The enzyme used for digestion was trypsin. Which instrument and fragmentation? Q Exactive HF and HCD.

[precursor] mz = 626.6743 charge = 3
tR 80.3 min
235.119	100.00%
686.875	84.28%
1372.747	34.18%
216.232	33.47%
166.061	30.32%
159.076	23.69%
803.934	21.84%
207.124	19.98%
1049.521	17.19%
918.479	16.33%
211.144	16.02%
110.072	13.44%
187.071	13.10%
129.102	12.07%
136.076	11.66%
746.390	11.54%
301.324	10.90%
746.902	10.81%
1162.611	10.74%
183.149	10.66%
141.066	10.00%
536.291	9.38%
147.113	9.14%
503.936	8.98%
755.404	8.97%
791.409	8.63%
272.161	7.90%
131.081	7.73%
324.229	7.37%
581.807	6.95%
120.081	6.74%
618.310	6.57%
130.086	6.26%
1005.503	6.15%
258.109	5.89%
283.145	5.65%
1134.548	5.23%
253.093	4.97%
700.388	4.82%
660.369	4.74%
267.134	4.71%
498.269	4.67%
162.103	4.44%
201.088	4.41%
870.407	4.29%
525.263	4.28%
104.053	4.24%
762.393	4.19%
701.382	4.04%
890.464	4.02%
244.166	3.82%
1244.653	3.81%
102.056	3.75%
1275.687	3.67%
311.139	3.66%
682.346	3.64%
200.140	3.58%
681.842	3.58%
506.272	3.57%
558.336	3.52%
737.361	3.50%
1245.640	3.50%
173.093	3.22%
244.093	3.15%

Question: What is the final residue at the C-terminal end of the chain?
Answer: K, that is, lysine.

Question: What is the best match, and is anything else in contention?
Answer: SAIPHPLIMGVIRECGGK
Estimated probability: 99%

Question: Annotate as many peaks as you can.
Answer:
147.113: y1
131.081: y3^2
762.393: y7
918.479: y9
1049.521: y10
525.263: y10^2
1162.611: y11
581.807: y11^2
1275.687: y12
1372.747: y13
686.875: y13^2
755.404: y14^2
803.934: y15^2
536.291: y15^3
159.076: b2
272.161: b3
506.272: b5
129.102: y1-H2O
130.086: y1-NH3
141.066: b2-H2O
244.166: a3
183.149: int(IP-CO)
207.124: int(PH-CO)
211.144: int(IP)
235.119: int(PH)
324.229: int(PLI)
558.336: int(PHPLI)
102.056: imm E
104.053: imm M
110.072: imm H
Further peaks fit a co-eluting peptide: ADAEENLEDVMEEVRK [z=3] - b2 187.071, b3 258.109, y5 660.369, y6 791.409, y8 1005.503, y9 1134.548